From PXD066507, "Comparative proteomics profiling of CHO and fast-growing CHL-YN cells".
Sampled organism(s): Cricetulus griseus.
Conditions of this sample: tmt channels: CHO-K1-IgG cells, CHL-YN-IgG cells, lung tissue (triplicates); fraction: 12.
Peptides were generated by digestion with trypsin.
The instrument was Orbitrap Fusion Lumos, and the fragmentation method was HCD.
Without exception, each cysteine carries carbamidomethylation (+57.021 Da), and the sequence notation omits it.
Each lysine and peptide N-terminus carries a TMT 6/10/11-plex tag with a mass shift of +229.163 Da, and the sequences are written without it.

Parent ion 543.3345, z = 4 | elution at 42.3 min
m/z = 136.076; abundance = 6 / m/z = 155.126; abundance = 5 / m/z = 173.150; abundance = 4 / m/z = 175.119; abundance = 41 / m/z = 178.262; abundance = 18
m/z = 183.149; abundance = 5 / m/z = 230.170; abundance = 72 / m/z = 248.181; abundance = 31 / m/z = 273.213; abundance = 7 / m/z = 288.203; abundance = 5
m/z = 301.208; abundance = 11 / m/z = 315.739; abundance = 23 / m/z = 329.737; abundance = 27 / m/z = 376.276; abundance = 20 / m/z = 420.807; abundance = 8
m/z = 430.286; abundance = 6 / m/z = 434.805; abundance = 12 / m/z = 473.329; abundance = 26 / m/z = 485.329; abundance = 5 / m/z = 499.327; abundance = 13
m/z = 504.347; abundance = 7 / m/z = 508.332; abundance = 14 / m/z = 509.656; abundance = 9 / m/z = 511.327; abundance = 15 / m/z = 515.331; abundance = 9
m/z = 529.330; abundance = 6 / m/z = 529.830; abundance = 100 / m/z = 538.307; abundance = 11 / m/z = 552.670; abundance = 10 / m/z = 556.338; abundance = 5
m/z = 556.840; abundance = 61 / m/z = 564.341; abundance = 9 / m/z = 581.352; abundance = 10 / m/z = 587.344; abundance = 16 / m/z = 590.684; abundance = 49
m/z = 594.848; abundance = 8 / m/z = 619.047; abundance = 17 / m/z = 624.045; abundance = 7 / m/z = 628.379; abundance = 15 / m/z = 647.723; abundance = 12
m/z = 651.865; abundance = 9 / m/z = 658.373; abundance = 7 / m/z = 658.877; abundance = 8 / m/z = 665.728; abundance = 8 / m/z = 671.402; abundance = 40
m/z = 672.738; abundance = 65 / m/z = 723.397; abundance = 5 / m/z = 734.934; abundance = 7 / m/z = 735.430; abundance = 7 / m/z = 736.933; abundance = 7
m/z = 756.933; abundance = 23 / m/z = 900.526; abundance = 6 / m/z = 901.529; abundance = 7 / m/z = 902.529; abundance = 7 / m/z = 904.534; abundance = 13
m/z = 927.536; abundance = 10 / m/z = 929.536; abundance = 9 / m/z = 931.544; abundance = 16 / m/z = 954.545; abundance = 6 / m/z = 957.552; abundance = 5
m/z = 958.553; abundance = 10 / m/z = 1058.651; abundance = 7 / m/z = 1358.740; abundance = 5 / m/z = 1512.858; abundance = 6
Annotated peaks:
175.119 y1
288.203 y2
515.331 y4
1058.651 y7
529.830 y7^2
587.344 y8^2
651.865 y9^2
1512.858 y11
756.933 y11^2
624.045 y12^3
301.208 b1
329.737 b2^2
434.805 b4^2
499.327 b5^2
556.840 b6^2
509.656 b8^3
552.670 b9^3
590.684 b10^3
628.379 b11^3
273.213 a1
658.373 internal GKEN
230.170 cleaved tag
Sequence: AKPIEN(deam)GKENIIR (secure)
Molecular formula: C88[13C]12H171N22[15N]3O27 | Calculated mass: 2169.3090 Da | Precursor mass error: -0.0 ppm | Intensity explained: 50% | Bond coverage: 10 of 12 | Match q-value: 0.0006 | Measured neutral mass: 2169.309 Da